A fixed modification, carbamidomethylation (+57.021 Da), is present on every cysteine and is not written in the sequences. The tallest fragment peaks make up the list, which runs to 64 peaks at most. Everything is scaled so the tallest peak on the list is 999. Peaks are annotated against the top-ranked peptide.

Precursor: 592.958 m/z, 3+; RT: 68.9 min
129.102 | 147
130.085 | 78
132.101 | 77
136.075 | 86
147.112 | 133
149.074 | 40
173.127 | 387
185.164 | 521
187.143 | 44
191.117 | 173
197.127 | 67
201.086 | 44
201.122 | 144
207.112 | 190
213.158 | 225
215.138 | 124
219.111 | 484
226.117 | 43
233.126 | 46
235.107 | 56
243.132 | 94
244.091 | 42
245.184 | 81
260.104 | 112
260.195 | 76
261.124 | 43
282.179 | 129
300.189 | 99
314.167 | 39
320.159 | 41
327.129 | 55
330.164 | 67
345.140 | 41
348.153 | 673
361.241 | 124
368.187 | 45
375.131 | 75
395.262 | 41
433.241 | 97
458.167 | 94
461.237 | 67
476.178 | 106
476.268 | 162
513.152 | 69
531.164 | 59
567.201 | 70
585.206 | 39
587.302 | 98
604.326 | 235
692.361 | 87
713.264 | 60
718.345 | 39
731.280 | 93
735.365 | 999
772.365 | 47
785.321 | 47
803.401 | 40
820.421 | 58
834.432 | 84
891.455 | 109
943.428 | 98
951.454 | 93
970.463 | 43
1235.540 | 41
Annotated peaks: 129.102 (y(1)-H2O), 130.085 (y(1)-NH3), 147.112 (y(1)), 173.127 (int(SI-CO)), 185.164 (a(2)), 187.143 (int(TI-CO)), 197.127 (int(TI-H2O)), 201.122 (int(SI)), 213.158 (b(2)), 215.138 (int(TI)), 243.132 (int(IE)), 244.091 (int(QD)), 260.104 (int(MQ)), 260.195 (y(2)), 282.179 (b(3)-H2O), 300.189 (b(3)), 327.129 (int(QDT-H2O)), 330.164 (int(SIE)), 345.140 (int(QDT)), 361.241 (y(3)), 368.187 (y(6)^2), 375.131 (int(MQD)), 395.262 (b(4)-H2O), 476.178 (int(MQDT)), 476.268 (y(4)), 587.302 (y(5)-NH3), 604.326 (y(5)), 718.345 (y(6)-NH3), 735.365 (y(6)), 772.365 (b(7)), 834.432 (y(7)), 891.455 (y(8)), 943.428 (b(9)), 1235.540 (y(11))
Top candidate: IVSIEDDNGVMQDTIK
Estimated probability: 0.99
Neutral mass: 1775.852 Da
Residues whose order the peaks leave open: I1-V2, I4-E5

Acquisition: Sample species: Streptococcus mutans serotype C. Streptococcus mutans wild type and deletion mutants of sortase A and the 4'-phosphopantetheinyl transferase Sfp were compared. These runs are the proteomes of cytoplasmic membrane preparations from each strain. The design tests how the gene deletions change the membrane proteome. Sample conditions: material: cytoplasmic membrane; medium: Terleckyj defined medium; genotype: srtA deletion. Digest: trypsin. Mass spectrometer used: Q Exactive HF.